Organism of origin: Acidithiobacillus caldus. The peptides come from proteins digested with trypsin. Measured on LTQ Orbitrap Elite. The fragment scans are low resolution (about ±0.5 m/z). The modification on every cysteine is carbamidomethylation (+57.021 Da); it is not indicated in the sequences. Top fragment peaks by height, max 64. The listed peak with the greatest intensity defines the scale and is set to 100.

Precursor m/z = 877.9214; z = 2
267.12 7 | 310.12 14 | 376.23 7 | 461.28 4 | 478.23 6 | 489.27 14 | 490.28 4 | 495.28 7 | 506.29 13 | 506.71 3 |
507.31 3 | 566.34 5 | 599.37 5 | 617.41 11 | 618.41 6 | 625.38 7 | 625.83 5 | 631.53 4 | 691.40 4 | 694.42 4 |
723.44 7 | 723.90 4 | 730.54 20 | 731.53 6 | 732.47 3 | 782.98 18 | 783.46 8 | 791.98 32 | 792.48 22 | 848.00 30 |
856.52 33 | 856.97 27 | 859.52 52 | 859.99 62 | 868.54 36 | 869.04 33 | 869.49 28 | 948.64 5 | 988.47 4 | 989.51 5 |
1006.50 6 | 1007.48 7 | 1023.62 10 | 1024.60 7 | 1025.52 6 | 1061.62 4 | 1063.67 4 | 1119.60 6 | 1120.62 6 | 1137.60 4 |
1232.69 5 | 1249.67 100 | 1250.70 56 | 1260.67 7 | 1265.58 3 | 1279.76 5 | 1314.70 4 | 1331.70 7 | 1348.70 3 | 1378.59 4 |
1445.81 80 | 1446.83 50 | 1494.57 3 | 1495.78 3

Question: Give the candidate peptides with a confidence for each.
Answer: (+43.01)-EHPVPESEIQAAYNK
Chance of being right: 90%
Alternatives: none close

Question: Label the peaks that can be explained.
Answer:
495.28  y4
566.34  y5
694.42  y6
1023.62  y9
1249.67  y11
625.38  y11++
1348.70  y12
1445.81  y13
723.44  y13++
791.98  y14++
310.12  b2
506.29  b4
1061.62  b9
1260.67  b11
1006.50  y9-NH3
782.98  y14-H2O++
489.27  b4-NH3
1314.70  b12-NH3
868.54  p-H2O++
490.28  b4-NH3 isotope
1024.60  y9 isotope
1250.70  y11 isotope
1446.83  y13 isotope

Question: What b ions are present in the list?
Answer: b2, b4, b9 and b11.